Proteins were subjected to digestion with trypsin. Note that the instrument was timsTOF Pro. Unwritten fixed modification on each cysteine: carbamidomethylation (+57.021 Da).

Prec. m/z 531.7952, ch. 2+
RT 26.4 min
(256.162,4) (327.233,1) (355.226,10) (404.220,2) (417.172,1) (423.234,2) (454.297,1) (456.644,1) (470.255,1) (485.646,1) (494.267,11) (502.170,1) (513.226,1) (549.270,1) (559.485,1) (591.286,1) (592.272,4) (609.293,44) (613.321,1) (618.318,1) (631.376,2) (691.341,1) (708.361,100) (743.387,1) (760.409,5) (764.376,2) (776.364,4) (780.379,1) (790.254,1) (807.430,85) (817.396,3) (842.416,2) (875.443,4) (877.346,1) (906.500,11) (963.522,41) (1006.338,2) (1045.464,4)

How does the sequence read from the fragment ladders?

The precursor appears at m/z 531.7952 with charge 2+; its neutral mass is 1061.576 Da.

Series: y; read from: C-terminus; start: water plus a proton (19.018):
y 423.234: +404.216 = a gap of unknown composition
y 494.267: +71.033 = A
y 609.293: +115.026 = D
y 708.361: +99.068 = V
y 807.430: +99.069 = V
y 906.500: +99.070 = V
y 963.522: +57.022 = G
From the final y ion to the whole peptide (MH+): 99.06 = V

b fragments, read from the N-terminus, starting with one proton (1.007):
b 256.162: +255.155 = a mass that would fit R + V
b 355.226: +99.064 = V
b 454.297: +99.071 = V

These singly charged ions give only part of the sequence: VGVVVDA[404.216 Da].

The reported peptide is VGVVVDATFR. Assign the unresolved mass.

The gap of 404.216 is TFR, calculated 404.217.
Calculated mass 1061.587 Da; observed 1061.576 Da.

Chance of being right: 0.99
Fragment assignments: y6 at 708.361, y7 at 807.430, y5 at 609.293, y9 at 963.522, y8 at 906.500, y4 at 494.267, b4 at 355.226, y5-NH3 at 592.272, b3 at 256.162, y7²⁺ at 404.220, y3 at 423.234, b5 at 454.297, y5-H2O at 591.286, y6-NH3 at 691.341